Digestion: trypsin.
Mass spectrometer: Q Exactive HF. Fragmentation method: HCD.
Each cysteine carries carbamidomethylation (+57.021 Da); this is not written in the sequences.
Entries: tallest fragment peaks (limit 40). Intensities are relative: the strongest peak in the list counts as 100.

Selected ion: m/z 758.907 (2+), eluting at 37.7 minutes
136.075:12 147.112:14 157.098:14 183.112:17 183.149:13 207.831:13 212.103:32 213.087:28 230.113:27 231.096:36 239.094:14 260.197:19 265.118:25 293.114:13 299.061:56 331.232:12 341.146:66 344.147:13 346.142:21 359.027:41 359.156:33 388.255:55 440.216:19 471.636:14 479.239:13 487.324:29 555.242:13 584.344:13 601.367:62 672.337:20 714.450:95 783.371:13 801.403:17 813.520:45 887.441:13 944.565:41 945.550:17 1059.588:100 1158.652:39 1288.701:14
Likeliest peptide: GATEVDMVINVGALK (confidence 99%)
Mods: none; Elemental formula: C65H113N17O22S; Cleavages seen: 12 of 14; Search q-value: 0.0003; Neutral mass: 1515.799 Da; Order taken from the database: G1-T3
Peak identities: y_1 (147.112), int(VG) (157.098), b_3-18 (212.103), int(TE-18) (213.087), b_3 (230.113), int(TE) (231.096), y_2 (260.197), y_3 (331.232), b_4-18 (341.146), int(EVD) (344.147), int(VDM) (346.142), b_4 (359.156), y_4 (388.255), b_5-18 (440.216), y_5 (487.324), b_6-18 (555.242), y_6-17 (584.344), y_6 (601.367), y_7 (714.450), y_8 (813.520), y_9 (944.565), y_10 (1059.588), y_11 (1158.652)